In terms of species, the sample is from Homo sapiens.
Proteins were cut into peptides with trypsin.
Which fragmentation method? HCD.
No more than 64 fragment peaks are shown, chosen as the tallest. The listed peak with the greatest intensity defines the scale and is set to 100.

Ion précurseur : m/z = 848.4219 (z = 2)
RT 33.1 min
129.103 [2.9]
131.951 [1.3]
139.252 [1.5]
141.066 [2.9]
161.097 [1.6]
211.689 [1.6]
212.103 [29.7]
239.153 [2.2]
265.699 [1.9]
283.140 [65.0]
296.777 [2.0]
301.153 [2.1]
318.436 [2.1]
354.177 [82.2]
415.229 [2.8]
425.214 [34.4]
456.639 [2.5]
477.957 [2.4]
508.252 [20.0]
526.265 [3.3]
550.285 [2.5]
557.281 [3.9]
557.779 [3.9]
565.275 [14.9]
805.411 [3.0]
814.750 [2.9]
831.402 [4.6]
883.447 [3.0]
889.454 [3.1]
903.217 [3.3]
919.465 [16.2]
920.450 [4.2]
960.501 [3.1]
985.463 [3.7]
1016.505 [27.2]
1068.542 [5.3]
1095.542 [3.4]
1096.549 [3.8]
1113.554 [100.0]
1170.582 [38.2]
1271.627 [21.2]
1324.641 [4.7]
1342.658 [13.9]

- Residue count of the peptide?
  A total of 18 residues.

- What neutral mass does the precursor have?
  Neutral mass: 1694.829 Da; formula: (m/z − 1.00728) × 2.

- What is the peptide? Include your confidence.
  [Carbamyl]-PAAAATGPPPGNTSSTQK [0.99]

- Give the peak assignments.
  y5 550.285
y10 1016.505
y11 1113.554
y11^2 557.281
y12 1170.582
y13 1271.627
y14 1342.658
b1 141.066
b2 212.103
b3 283.140
b4 354.177
b5 425.214
b6 526.265
y1-H2O 129.103
y11-H2O 1095.542
y14-H2O 1324.641
b6-H2O 508.252
b7-H2O 565.275
int(AATG) 301.153
y11^2 isotope 557.779
y11-H2O isotope 1096.549

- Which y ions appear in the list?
  y5, y10, y11, y12, y13 and y14.

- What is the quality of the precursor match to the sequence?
  m/z calculated: 848.4185. Resulting error: +4.0 ppm.

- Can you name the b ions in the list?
  b1, b2, b3, b4, b5 and b6.